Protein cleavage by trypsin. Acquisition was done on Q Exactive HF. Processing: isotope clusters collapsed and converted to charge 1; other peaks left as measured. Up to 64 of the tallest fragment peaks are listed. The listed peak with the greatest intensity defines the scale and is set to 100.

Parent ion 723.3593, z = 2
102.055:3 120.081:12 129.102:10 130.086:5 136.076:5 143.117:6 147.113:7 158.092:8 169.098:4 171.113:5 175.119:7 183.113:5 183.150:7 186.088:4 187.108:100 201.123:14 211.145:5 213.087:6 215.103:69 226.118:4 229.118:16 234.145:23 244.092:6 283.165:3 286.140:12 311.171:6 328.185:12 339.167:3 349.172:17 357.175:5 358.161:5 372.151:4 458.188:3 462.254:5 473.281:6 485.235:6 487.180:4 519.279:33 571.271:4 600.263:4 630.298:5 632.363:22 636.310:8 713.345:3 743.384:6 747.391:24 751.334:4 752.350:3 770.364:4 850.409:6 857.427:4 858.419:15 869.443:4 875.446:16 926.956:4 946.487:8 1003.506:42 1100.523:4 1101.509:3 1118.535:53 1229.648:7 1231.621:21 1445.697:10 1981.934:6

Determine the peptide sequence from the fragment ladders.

The precursor ion (m/z 723.3593, charge 2+) has a neutral mass of 1444.704 Da.

The y ions, taken from the C-terminus, build up from water plus a proton (19.018):
y1 147.113: +128.095 = K
y2 234.145: +87.032 = S
y3 349.172: +115.027 = D
y4 462.254: +113.082 = L/I
y5 519.279: +57.025 = G
y6 632.363: +113.084 = L/I
y7 747.391: +115.028 = D
y8 875.446: +128.055 = Q
y9 946.487: +71.041 = A
y10 1003.506: +57.019 = G
y11 1118.535: +115.029 = D
y12 1231.621: +113.086 = L/I
Beyond the last y ion, up to the whole peptide (MH+): 214.09 = possibly D + V

b ions read from the N-terminal end; the starting point is a proton (1.007):
b2 215.103: +214.096 = possibly D + V
b3 328.185: +113.082 = L/I
b? 571.271: +243.086 = possibly D + Q, or E + N, or G + W

Reading, N- to C-terminus: [214.096]LDGAQDLGLDSK (unresolved stretches are given as masses). Leu and Ile weigh the same, so both are written L.

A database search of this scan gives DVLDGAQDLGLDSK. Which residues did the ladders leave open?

- DV: calculated 214.095, observed 214.096
Total: 1444.705 Da calculated, 1444.704 Da from the precursor.

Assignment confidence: 99%
Peak labels: 129.102 -> y1-H2O; 130.086 -> y1-NH3; 143.117 -> internal LG-CO; 147.113 -> y1; 171.113 -> internal LG; 187.108 -> a2; 201.123 -> internal LD-CO; 215.103 -> b2; 229.118 -> internal LD; 234.145 -> y2; 244.092 -> internal QD; 286.140 -> internal LDG; 328.185 -> b3; 349.172 -> y3; 357.175 -> internal QDL; 372.151 -> internal DGAQ; 462.254 -> y4; 519.279 -> y5; 571.271 -> b6; 632.363 -> y6; 747.391 -> y7; 857.427 -> y8-H2O; 858.419 -> y8-NH3; 875.446 -> y8; 946.487 -> y9; 1003.506 -> y10; 1100.523 -> y11-H2O; 1101.509 -> y11-NH3; 1118.535 -> y11; 1231.621 -> y12